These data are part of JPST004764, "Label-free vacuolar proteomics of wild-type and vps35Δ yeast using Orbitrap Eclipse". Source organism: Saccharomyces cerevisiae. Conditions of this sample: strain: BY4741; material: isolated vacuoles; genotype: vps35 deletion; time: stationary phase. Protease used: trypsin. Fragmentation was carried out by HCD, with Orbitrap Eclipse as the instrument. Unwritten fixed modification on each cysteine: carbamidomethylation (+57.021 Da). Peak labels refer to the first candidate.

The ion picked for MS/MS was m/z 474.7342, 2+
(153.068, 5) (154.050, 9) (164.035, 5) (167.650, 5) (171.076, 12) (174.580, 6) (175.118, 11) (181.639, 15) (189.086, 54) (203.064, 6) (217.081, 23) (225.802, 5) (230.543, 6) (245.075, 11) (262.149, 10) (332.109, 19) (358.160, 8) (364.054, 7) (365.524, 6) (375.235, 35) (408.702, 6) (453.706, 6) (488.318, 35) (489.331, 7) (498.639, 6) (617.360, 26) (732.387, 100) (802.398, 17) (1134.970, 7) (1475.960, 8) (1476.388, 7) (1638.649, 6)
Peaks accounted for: 175.118 y1 +R, 262.149 y2 +S, 375.235 y3 +I, 488.318 y4 +I, 617.360 y5 +E, 732.387 y6 +D, 217.081 b2 +SE, 332.109 b3 +D, 189.086 a2, 245.075 int ED, 358.160 int DEI
Possible identities:
1. SEDEIISR	very strong
Matched intensity: 68%; Cleavages seen: 6 of 7; Protein: ATP-dependent 6-phosphofructokinase subunit alpha (PFK1, P16861); Protein's organism: Saccharomyces cerevisiae; Observed mass: 947.454 Da; Cleavage: one end was not made by the enzyme; Residues the ladder does not order: S1-E2